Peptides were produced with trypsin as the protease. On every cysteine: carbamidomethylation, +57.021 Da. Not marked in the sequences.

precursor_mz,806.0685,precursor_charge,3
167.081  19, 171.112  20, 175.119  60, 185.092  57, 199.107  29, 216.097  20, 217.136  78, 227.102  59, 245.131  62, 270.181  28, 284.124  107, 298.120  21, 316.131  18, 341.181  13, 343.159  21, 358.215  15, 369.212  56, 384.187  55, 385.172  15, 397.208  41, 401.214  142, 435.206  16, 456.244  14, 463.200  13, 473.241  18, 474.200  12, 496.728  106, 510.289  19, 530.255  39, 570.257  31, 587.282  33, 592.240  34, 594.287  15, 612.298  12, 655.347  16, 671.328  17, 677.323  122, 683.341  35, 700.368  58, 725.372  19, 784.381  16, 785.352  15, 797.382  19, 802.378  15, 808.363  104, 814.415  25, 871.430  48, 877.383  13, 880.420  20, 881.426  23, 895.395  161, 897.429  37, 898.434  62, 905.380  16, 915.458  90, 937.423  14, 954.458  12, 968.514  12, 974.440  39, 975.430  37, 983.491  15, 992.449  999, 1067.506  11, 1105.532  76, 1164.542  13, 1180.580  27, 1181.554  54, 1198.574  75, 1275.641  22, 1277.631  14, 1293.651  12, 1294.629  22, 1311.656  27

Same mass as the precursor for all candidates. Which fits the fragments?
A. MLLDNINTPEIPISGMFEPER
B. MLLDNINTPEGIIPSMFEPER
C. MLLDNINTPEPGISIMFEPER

Option B: MLLDNINTPEGIIPSMFEPER. b and y ion matches: 13 for A, 19 for B and 13 for C.

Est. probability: 99%
Identified fragments: 167.081 = internal-PS-H2O | 171.112 = internal-GI | 175.119 = y1 | 185.092 = internal-PS | 199.107 = internal-TP | 216.097 = internal-NT | 217.136 = a2 | 227.102 = internal-PE | 245.131 = b2 | 284.124 = internal-PEG | 298.120 = internal-PSM-H2O | 316.131 = internal-PSM | 343.159 = internal-LDN | 358.215 = b3 | 384.187 = y3-NH3 | 385.172 = internal-TPEG | 397.208 = internal-PEGI | 401.214 = y3 | 456.244 = internal-LLDN | 463.200 = internal-PSMF | 473.241 = b4 | 496.728 = y8^2 | 510.289 = internal-PEGII | 530.255 = y4 | 570.257 = b5-NH3 | 587.282 = b5 | 592.240 = internal-PSMFE | 677.323 = y5 | 683.341 = b6-NH3 | 700.368 = b6 | 797.382 = b7-NH3 | 808.363 = y6 | 814.415 = b7 | 877.383 = y7-H2O | 895.395 = y7 | 898.434 = b8-NH3 | 915.458 = b8 | 974.440 = y8-H2O | 975.430 = y8-NH3 | 992.449 = y8 | 1105.532 = y9 | 1181.554 = b11-NH3 | 1198.574 = b11 | 1275.641 = y11 | 1293.651 = b12-H2O | 1294.629 = b12-NH3 | 1311.656 = b12